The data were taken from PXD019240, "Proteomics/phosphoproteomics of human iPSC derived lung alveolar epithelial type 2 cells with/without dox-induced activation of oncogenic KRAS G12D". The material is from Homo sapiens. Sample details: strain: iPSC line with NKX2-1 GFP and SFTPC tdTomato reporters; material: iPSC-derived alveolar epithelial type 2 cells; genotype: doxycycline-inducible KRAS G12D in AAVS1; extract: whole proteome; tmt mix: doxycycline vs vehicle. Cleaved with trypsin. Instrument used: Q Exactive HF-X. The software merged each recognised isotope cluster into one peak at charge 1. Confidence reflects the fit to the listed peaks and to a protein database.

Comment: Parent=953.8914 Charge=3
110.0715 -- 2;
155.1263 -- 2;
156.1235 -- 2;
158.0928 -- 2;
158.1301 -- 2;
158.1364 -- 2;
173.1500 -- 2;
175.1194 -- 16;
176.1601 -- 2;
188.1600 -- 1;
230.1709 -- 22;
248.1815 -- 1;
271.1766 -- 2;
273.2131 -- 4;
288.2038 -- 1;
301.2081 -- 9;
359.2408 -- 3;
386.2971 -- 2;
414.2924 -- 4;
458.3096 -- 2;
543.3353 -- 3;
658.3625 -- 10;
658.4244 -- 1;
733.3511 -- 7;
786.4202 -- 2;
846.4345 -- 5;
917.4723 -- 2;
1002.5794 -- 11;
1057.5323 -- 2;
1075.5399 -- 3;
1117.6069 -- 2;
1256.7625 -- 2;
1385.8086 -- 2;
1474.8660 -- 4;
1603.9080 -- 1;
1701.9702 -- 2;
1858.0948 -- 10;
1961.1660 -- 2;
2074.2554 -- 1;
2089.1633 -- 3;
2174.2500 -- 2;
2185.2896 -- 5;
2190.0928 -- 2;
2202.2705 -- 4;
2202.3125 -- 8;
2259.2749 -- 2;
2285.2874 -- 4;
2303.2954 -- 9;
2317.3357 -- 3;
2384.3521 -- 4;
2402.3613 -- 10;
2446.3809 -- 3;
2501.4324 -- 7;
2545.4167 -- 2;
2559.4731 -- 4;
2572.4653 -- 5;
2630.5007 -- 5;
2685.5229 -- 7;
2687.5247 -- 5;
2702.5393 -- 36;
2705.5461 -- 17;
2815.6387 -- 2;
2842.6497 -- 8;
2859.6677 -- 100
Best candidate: (tmt)-AIEDQLK(tmt)EK(tmt)DC(cam)ALTVVALR
ID confidence: near certain
Chemical formula: C117[13C]12H222N29[15N]3O37S | Calculated mass: 2858.6508 Da | Precursor mass error: +0.5 ppm | Intensity explained: 69% | Backbone bonds with an ion: 17 of 18 | Protein match: Deubiquitinase OTUD6B (OTUD6B, Q8N6M0) | Location: 162-180 | Taxon: Homo sapiens | Precursor neutral mass: 2858.652 Da
Matched peaks:
  175.1194 y1
  288.2038 y2
  359.2408 y3
  458.3096 y4
  658.4244 y6
  1002.5794 y9
  1117.6069 y10
  1474.8660 y11
  1603.9080 y12
  1961.1660 y13
  2074.2554 y14
  2202.3125 y15
  2317.3357 y16
  2446.3809 y17
  2559.4731 y18
  301.2081 b1
  414.2924 b2
  543.3353 b3
  658.3625 b4
  786.4202 b5
  1256.7625 b7
  1385.8086 b8
  1858.0948 b10
  2089.1633 b12
  2303.2954 b14
  2402.3613 b15
  2501.4324 b16
  2572.4653 b17
  158.0928 y1-17
  271.1766 y2-17
  2185.2896 y15-17
  2285.2874 b14-18
  2384.3521 b15-18
  273.2131 a1
  386.2971 a2
  2859.6677 precursor
  230.1709 whole tag